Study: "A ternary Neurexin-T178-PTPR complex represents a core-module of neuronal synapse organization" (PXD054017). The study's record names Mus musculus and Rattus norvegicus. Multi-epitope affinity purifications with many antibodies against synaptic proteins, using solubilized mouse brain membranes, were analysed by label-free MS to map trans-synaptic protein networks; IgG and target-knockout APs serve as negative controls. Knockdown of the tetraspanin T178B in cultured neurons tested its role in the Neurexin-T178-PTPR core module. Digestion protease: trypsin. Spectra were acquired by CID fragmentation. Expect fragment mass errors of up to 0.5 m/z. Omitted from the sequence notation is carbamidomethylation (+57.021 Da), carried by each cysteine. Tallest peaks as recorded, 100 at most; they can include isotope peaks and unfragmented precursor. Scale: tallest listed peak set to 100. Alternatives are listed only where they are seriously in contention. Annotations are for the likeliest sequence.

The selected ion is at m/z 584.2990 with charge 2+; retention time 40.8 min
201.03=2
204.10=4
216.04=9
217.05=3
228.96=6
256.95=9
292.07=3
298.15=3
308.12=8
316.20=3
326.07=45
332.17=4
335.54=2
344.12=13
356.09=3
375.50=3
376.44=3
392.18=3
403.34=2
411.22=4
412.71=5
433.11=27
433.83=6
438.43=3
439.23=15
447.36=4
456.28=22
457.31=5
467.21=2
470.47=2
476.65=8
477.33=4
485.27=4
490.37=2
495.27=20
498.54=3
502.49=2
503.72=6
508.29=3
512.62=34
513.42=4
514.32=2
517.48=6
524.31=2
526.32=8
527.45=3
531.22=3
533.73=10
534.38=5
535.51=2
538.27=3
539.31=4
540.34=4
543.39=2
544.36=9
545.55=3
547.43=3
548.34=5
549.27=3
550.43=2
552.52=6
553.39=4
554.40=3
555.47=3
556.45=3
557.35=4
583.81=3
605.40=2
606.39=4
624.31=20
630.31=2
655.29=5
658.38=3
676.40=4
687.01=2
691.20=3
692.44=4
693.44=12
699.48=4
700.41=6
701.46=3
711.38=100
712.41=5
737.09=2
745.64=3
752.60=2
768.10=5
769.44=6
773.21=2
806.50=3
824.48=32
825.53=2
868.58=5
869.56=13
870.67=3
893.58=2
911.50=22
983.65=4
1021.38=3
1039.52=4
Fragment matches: y2+ 204.10 | y3+ 332.17 | y4+ 495.27 | y5+ 624.31 | y6+ 711.38 | y7+ 824.48 | y8+ 911.50 | y8++ 456.28 | y9++ 512.62 | b2+ 256.95 | b3+ 344.12 | b5+ 544.36 | y6-H2O+ 693.44 | b3-H2O+ 326.07 | b4-H2O+ 439.23 | b5-H2O+ 526.32 | b6-H2O+ 655.29 | a3+ 316.20 | b5-H2O+ iso1 527.45 | b5+ iso1 545.55 | y6+ iso1 712.41 | y7+ iso1 825.53
Call: [Formyl]-DISLSEYKGK (confidence 90%)
Modifications: formylation on the N-terminus
Molecular formula: C51H82N12O19
Monoisotopic mass: 1166.5819 Da
Explained intensity: 54%
Cleavages seen: 8 of 9
Source protein: Peroxiredoxin-1 (Prdx1, P35700)
Location: 28-37
Measured neutral mass: 1166.583 Da